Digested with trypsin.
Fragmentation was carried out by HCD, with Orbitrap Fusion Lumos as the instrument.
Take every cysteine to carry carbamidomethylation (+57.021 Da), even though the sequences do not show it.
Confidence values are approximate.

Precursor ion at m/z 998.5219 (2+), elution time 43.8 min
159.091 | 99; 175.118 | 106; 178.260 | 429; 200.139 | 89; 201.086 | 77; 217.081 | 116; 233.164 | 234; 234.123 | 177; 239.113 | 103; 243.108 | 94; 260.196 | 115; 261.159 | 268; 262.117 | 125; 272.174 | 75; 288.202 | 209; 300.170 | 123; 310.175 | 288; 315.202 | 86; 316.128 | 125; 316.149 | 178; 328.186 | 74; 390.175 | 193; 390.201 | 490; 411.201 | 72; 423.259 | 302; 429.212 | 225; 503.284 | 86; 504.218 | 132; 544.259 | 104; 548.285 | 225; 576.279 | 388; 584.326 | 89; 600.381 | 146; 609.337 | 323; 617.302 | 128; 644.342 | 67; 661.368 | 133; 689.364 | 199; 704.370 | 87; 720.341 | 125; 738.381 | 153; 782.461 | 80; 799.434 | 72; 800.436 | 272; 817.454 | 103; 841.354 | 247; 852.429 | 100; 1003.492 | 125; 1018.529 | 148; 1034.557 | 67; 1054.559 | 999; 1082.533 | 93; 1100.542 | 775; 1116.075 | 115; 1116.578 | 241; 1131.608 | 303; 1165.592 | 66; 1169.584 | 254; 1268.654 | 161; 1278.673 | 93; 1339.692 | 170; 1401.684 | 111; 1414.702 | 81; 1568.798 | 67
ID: TDVLDLAVDPQGGDIAQLR
Estimated confidence: 0.99
Modifications: none
Theoretical neutral mass: 1995.0273 Da
Observed mass: 1995.029 Da
Order not shown by the fragments: T1-D2, L4-D5, P10-D14, I15-Q17
Annotated peaks: 175.12 (y_1 +R) | 288.20 (y_2 +L) | 600.38 (y_5 +IAQ) | 1054.56 (y_10) | 1169.58 (y_11 +D) | 1268.65 (y_12 +V) | 1339.69 (y_13 +A) | 217.08 (b_2 +TD) | 316.15 (b_3 +V) | 544.26 (b_5 +LD) | 243.11 (int. QGG) | 328.19 (int. DVL)